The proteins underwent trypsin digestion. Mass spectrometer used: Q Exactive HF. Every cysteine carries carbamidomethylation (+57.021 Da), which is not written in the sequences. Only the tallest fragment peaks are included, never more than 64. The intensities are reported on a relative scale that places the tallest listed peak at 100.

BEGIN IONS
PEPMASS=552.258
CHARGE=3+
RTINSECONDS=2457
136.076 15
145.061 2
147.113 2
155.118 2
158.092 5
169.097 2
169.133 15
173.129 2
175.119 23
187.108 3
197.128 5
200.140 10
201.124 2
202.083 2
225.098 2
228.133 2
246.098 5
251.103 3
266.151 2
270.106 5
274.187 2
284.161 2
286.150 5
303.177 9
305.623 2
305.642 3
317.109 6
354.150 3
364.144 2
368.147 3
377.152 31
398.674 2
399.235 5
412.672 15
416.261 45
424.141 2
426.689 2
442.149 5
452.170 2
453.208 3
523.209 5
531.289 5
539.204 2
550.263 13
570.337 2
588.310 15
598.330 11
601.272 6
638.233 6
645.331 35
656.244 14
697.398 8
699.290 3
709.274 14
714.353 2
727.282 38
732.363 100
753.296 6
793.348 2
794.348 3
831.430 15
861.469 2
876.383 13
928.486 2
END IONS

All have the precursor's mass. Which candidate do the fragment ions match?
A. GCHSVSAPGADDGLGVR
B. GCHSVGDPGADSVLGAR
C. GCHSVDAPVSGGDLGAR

(C)

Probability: 99%
Interpreted peaks:
m/z 175.119: y1
m/z 303.177: y3
m/z 416.261: y4
m/z 531.289: y5
m/z 266.151: y5²⁺
m/z 588.310: y6
m/z 645.331: y7
m/z 732.363: y8
m/z 831.430: y9
m/z 928.486: y10
m/z 442.149: b4
m/z 656.244: b6
m/z 727.282: b7
m/z 364.144: b7²⁺
m/z 412.672: b8²⁺
m/z 158.092: y1-NH3
m/z 286.150: y3-NH3
m/z 399.235: y4-NH3
m/z 714.353: y8-H2O
m/z 424.141: b4-H2O
m/z 523.209: b5-H2O
m/z 638.233: b6-H2O
m/z 709.274: b7-H2O
m/z 699.290: a7
m/z 145.061: int. SG
m/z 169.097: int. AP
m/z 169.133: int. PV-CO
m/z 187.108: int. SV
m/z 197.128: int. PV
m/z 202.083: int. SGG
m/z 225.098: int. HS
m/z 284.161: int. PVS
m/z 317.109: int. SGGD